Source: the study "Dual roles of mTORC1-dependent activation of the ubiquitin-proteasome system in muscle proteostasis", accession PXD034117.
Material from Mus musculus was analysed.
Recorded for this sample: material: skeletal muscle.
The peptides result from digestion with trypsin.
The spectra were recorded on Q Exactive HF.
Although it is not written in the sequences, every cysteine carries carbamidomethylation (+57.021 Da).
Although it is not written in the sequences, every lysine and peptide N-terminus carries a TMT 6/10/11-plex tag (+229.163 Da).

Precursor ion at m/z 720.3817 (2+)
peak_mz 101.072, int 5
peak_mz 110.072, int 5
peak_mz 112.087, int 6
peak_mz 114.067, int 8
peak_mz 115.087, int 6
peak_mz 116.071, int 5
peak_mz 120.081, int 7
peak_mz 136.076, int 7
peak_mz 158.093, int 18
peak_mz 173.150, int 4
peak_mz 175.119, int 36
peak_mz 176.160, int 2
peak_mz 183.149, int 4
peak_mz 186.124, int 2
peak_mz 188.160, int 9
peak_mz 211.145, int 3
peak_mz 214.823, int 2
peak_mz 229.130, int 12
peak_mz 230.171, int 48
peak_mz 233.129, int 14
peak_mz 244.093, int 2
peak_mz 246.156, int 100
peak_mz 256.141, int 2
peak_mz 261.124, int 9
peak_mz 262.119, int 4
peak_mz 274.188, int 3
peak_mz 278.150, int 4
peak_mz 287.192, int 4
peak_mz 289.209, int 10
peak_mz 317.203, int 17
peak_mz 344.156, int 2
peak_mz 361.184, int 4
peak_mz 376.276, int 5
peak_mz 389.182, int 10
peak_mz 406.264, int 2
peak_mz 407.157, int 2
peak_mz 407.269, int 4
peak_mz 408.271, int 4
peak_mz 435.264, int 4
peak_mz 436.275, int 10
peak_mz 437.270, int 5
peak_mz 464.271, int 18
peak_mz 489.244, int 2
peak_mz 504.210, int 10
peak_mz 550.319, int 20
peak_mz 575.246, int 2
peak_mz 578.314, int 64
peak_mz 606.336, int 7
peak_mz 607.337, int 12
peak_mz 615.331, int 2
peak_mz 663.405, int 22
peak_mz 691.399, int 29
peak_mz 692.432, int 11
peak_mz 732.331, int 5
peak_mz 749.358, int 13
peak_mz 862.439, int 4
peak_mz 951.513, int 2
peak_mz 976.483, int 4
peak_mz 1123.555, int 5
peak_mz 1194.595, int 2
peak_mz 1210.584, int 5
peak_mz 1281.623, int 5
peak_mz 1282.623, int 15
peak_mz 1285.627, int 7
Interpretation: SFNLPYQDAR (99%)
Theoretical neutral mass: 1438.7408 Da
Precursor mass error: +5.6 ppm
Explained intensity: 79%
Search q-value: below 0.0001
From protein: ATP-binding cassette sub-family F member 1 (Abcf1, Q6P542)
Position in protein: 706-715
Protein's organism: Mus musculus
Neutral mass: 1438.749 Da
Order taken from the database: P5-Y6
Assigned peaks: immonium Q at 101.07 | immonium R-17 at 112.09 | immonium F at 120.08 | immonium Y at 136.08 | y1-17 at 158.09 | y1 at 175.12 | int LP-28 at 183.15 | int LP at 211.15 | y2-17 at 229.13 | whole tag at 230.17 | int PY-28 at 233.13 | int QD at 244.09 | y2 at 246.16 | int PY at 261.12 | int FN at 262.12 | a1 at 289.21 | b1 at 317.20 | y3-17 at 344.16 | y3 at 361.18 | int PYQ at 389.18 | int YQD at 407.16 | a2 at 436.28 | b2 at 464.27 | y4 at 489.24 | int PYQD at 504.21 | a3 at 550.32 | int PYQDA at 575.25 | b3 at 578.31 | a4 at 663.41 | b4 at 691.40 | y6-17 at 732.33 | y6 at 749.36 | y7 at 862.44 | b6 at 951.51 | y8 at 976.48 | y9 at 1123.56 | b8 at 1194.60